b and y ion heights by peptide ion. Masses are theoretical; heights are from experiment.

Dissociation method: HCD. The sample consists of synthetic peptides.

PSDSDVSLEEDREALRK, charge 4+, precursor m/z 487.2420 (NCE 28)
- 147.11	2 y1
- 185.09	2 b2
- 244.17	2 y4++
- 300.12	4 b3
- 303.21	1 y2
- 339.52	1 y8+++
- 382.54	1 y9+++
- 386.74	4 y6++
- 387.15	3 b4
- 416.30	1 y3
- 420.23	10 y10+++
- 444.26	7 y7++
- 449.24	11 y11+++
- 482.26	2 y12+++
- 502.18	64 b5
- 508.78	21 y8++
- 573.30	100 y9++
- 600.62	1 b16+++
- 601.25	15 b6
- 629.84	59 y10++
- 673.36	78 y11++
- 688.28	9 b7
- 722.89	2 y12++

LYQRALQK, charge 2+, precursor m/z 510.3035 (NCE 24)
- 147.11	65 y1
- 275.17	26 y2
- 277.15	28 b2
- 372.23	20 y6++
- 373.22	7 b6++
- 388.26	7 y3
- 405.21	4 b3
- 437.25	23 b7++
- 453.76	53 y7++
- 561.31	12 b4
- 615.39	14 y5
- 632.35	12 b5
- 743.45	57 y6
- 745.44	73 b6
- 873.49	100 b7
- 906.52	13 y7

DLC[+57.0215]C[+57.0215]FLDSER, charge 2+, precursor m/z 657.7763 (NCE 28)
- 175.12	10 y1
- 229.12	26 b2
- 304.16	5 y2
- 389.15	29 b3
- 391.19	29 y3
- 463.71	3 y7++
- 506.22	52 y4
- 543.72	97 y8++
- 549.18	5 b4
- 600.26	4 y9++
- 619.30	57 y5
- 696.25	9 b5
- 766.37	70 y6
- 809.33	2 b6
- 924.36	1 b7
- 926.40	100 y7
- 1086.43	61 y8

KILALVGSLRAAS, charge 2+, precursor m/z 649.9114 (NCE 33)
- 177.09	1 y2
- 242.19	20 b2
- 355.27	21 b3
- 380.72	1 y8++
- 404.23	4 y4
- 426.31	19 b4
- 437.26	1 y9++
- 517.31	5 y5
- 526.35	5 b10++
- 539.39	21 b5
- 561.87	3 b11++
- 597.39	9 b12++
- 604.34	13 y6
- 638.46	17 b6
- 661.36	99 y7
- 695.48	2 b7
- 760.43	81 y8
- 782.51	1 b8
- 873.52	57 y9
- 895.60	1 b9
- 944.55	67 y10
- 1057.64	100 y11
- 1170.72	22 y12

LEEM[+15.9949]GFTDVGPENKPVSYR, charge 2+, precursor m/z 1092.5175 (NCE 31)
- 175.12	13 y1
- 243.13	11 b2
- 338.18	7 y2
- 372.18	12 b3
- 425.21	17 y3
- 519.21	7 b4
- 524.28	3 y4
- 573.80	3 y10++
- 576.23	5 b5
- 621.34	80 y5
- 623.33	5 y11++
- 723.30	6 b6
- 731.37	4 y13++
- 749.43	12 y6
- 804.90	4 y14++
- 824.35	3 b7
- 833.42	10 y15++
- 863.47	16 y7
- 906.93	9 y16++
- 939.38	12 b8
- 971.45	12 y17++
- 1035.98	3 y18++
- 1038.44	4 b9
- 1089.57	33 y9
- 1095.47	2 b10
- 1146.59	100 y10
- 1245.66	45 y11
- 1360.69	26 y12
- 1461.73	36 y13
- 1608.80	5 y14
- 1665.82	14 y15

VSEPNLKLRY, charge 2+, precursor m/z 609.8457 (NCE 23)
- 182.08	15 y1
- 187.11	6 b2
- 316.15	5 b3
- 338.18	7 y2
- 451.27	7 y3
- 452.27	100 y7++
- 516.80	39 y8++
- 560.31	35 y9++
- 579.36	9 y4
- 692.45	5 y5
- 903.54	54 y7
- 1032.58	8 y8